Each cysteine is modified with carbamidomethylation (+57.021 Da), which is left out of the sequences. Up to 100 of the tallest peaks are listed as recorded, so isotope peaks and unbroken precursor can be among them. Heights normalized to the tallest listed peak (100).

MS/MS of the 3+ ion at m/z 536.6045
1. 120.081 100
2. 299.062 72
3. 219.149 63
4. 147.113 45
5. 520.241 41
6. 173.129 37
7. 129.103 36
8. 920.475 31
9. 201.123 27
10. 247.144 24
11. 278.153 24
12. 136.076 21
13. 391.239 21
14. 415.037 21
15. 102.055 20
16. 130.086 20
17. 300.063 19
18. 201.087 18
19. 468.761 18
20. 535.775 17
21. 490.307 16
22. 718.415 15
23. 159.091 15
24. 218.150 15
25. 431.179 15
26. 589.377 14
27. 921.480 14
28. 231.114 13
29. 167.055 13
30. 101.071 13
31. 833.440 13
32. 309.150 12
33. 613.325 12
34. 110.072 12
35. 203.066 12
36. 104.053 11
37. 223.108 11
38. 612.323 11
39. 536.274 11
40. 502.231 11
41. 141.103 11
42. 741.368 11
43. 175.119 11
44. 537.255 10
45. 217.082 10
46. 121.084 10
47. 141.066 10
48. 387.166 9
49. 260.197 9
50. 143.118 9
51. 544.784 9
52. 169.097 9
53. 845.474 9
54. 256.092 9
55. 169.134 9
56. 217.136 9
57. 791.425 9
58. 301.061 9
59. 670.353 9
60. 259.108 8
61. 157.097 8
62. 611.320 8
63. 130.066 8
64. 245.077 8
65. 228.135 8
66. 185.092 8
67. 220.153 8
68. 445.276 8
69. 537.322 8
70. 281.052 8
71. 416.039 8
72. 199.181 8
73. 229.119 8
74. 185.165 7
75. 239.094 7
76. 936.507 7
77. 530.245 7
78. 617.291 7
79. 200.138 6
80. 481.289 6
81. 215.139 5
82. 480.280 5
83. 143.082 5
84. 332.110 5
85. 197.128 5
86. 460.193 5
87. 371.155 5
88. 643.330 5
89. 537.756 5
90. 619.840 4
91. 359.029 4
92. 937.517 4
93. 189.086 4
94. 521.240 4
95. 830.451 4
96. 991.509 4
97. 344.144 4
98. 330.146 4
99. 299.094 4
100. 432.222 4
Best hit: FVGTDPASDEVVLMK
Confidence in the match: 0.99
Mods: none; Monoisotopic mass: 1606.7913 Da; Precursor error: +0.3 ppm; Matched intensity: 43%; Protein: Golgi-specific brefeldin A-resistance guanine nucleotide exchange factor 1 (GBF1, Q92538); Species: Homo sapiens; Residues the ladder does not order: F1-V2, G3-D5
Annotated peaks: y1 (147.113); y2 (278.153); y3 (391.239); y4 (490.307); y5 (589.377); y6 (718.415); y7 (833.440); y8 (920.475); y9 (991.509); y10 2+ (544.784); b2 (247.144); b5 (520.241); b6 (617.291); y1-H2O (129.103); y1-NH3 (130.086); b5-H2O (502.231); a2 (219.149); int SDE (332.110); int DEV (344.144); int GTDP (371.155); int SDEV (431.179); imm E (102.055); imm M (104.053); imm F (120.081); imm F 13C (121.084); a2 13C (220.153); b5 13C (521.240); y8 13C (921.480)

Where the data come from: Taxon: Homo sapiens. Sample conditions: material: cell line; strain: IOSE7675. The protease here was trypsin. Fragmentation method: HCD.